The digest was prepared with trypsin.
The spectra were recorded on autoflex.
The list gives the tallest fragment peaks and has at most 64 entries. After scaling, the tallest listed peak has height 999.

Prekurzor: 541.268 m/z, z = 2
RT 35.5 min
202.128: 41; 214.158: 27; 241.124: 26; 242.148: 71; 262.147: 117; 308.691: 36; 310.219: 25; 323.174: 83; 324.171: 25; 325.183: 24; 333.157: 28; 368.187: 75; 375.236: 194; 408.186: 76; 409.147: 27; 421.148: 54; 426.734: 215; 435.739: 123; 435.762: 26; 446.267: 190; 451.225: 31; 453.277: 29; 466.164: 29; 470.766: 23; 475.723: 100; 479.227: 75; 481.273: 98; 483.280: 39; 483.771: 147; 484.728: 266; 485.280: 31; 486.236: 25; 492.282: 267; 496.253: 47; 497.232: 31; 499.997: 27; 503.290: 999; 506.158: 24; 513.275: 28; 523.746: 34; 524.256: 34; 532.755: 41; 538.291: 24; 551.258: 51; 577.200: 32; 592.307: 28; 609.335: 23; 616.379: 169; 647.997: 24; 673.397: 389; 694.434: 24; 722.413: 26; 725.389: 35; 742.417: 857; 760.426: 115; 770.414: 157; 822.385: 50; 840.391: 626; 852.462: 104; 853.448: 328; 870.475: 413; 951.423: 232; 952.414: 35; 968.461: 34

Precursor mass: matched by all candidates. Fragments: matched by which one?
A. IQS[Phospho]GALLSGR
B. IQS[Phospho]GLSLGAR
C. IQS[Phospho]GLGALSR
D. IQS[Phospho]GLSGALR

The peptide is IQS[Phospho]GLGALSR (C).

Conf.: confident, 99%
Fragment assignments:
ion	m/z
a2	214.16
b2	242.15
y2	262.15
y6++	308.69
b4-H3PO4	368.19
y3	375.24
b3	409.15
y9-H3PO4++	435.74
y4	446.27
b4	466.16
y9-H2O++	475.72
b5-H3PO4	481.27
y9++	484.73
y5-H2O	485.28
prec-H3PO4++	492.28
y5	503.29
prec-NH3++	532.76
b6-H3PO4	538.29
b7-H3PO4	609.34
y6	616.38
y7	673.40
b8-H3PO4	722.41
y8-H3PO4	742.42
y8-H2O	822.39
y8	840.39
y9-H3PO4	870.48
y9-NH3	951.42
y9	968.46